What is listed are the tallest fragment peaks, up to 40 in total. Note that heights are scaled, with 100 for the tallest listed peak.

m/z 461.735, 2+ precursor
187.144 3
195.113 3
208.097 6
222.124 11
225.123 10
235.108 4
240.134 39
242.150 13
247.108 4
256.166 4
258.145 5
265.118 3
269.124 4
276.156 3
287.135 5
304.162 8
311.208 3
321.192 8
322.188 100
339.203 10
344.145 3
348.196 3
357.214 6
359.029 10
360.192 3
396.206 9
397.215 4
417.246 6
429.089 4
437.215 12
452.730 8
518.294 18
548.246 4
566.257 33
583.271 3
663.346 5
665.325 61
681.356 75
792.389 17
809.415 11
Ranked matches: {"EKVEDFR": "99%"}
Mods: none | Chemical formula: C40H63N11O14 | Matched intensity: 53% | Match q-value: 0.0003 | Cleavage: one end was not made by the enzyme
Interpreted peaks: 322.188 y2, 437.215 y3, 566.257 y4, 665.325 y5, 397.215 y6 2+, 258.145 b2, 357.214 b3, 548.246 y4-H2O, 240.134 b2-H2O, 339.203 b3-H2O, 583.271 b5-H2O, 452.730 p-H2O 2+, 344.145 VED internal

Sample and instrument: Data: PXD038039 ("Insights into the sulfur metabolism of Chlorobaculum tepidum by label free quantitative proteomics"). Sample source (organism): Chlorobaculum tepidum TLS. Sample conditions: material: whole cell lysate; time: 20 hours post incubation. The proteins had been digested by trypsin. Method used for fragmentation: HCD.